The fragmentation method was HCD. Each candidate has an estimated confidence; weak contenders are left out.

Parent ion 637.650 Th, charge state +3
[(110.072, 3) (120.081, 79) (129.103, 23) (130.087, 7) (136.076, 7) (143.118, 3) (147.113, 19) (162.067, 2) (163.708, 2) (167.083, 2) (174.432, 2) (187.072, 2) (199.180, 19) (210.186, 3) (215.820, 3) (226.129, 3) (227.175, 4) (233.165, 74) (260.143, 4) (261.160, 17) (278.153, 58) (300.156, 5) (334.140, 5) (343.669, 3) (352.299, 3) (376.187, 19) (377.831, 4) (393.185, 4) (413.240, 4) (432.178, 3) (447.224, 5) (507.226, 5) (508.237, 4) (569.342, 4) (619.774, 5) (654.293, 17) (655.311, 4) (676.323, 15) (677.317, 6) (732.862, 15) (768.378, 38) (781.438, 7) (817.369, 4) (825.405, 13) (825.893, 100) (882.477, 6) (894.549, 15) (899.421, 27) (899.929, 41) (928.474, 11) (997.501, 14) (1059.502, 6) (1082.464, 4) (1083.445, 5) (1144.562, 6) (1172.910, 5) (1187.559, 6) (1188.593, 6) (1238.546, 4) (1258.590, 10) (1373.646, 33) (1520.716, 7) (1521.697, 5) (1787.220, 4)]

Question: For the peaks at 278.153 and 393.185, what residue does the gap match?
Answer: The match is asparagine (N) with deamidation: gap 115.032, residue mass 115.027.

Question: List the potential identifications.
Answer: LFDALLRPDTDFGGN[Deamidated]MK, probability 0.99

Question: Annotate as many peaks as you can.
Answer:
imm. F: 120.081
y1-H2O+: 129.103
y1-NH3+: 130.087
y1+: 147.113
int. DA: 187.072
int. LL-CO: 199.180
int. LL: 227.175
a2+: 233.165
y2-H2O+: 260.143
b2+: 261.160
y2+: 278.153
int. DAL: 300.156
int. FDA: 334.140
b3+: 376.187
y3+: 393.185
int. DALL: 413.240
b4+: 447.224
y5+: 507.226
y11++: 619.774
y6+: 654.293
y12++: 676.323
y13++: 732.862
y14++: 768.378
y15++: 825.893
y16++: 899.421
y16++ isotope: 899.929
y11+: 1238.546

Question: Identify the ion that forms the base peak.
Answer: The peak at m/z 825.893 is y15++: the last 15 residues (DALLRPDTDFGGNMK), charge 2+.

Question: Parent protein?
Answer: Oxidative stress-induced growth inhibitor 1 (OSGIN1, Q9UJX0), residues 88 to 104.

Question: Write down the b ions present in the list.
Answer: b2, b3 and b4.

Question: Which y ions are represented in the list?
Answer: y1, y2, y3, y5, y6, y11, y12, y13, y14, y15 and y16.